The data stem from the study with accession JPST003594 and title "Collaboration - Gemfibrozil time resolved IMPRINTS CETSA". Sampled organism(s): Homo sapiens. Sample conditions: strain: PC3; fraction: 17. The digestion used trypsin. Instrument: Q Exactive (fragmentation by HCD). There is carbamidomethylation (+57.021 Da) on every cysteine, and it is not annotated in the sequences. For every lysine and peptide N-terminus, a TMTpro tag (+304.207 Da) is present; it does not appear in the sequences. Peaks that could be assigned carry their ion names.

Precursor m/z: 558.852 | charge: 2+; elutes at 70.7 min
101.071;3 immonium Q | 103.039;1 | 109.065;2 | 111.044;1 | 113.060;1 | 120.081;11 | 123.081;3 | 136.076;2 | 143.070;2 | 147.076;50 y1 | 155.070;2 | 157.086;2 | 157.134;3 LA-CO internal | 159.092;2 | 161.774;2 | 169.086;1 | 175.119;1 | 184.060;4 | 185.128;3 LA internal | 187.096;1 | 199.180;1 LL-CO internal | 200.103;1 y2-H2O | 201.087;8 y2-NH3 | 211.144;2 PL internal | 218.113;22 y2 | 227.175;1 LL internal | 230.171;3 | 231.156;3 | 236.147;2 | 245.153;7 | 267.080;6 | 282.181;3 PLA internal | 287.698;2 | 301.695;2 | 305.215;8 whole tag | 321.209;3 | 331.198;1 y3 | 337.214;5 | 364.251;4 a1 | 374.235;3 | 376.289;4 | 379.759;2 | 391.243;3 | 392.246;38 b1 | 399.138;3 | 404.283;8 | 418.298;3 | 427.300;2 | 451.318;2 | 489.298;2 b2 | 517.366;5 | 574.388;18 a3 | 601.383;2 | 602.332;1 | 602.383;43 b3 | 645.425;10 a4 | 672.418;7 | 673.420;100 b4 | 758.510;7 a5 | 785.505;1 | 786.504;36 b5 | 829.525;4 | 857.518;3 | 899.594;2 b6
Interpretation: SPLALLAQ (prob. 0.99)
Mods: only the fixed ones; Intensity explained: 75%; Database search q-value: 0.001; Specificity: one end was not made by the enzyme